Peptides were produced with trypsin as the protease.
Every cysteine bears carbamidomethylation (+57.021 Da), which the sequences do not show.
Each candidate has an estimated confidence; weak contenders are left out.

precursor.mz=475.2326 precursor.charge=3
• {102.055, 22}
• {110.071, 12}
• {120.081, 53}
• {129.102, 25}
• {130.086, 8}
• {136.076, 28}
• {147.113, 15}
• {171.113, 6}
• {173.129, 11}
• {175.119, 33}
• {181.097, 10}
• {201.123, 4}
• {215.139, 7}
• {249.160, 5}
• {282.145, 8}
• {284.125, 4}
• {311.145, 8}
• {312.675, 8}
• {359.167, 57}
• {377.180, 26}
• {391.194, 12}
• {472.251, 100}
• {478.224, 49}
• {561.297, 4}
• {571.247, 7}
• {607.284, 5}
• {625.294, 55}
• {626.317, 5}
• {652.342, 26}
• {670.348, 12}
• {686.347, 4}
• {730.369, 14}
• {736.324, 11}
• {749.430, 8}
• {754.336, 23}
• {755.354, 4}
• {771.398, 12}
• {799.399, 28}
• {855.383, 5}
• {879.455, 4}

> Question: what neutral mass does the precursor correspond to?
(m/z − 1.00728) × 3 = 1422.676 Da.

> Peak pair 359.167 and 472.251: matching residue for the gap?
The two peaks differ by 113.084; this matches leucine or isoleucine (L/I), residue mass 113.084.

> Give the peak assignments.
175.12 is y1, 377.18 is y3, 478.22 is y4, 625.29 is y5, 754.34 is y6, 855.38 is y7, 359.17 is b3, 472.25 is b4, 670.35 is b6, 799.40 is b7, 607.28 is y5-18, 736.32 is y6-18, 652.34 is b6-18, 391.19 is b7-18^2, 771.40 is a7, 102.06 is imm(E), 120.08 is imm(F)

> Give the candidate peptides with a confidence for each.
RSDLPTEFTSDR (prob. 0.99)

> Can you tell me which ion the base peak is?
m/z 472.251 is due to b4, that is, the first 4 residues (RSDL), charge 1+.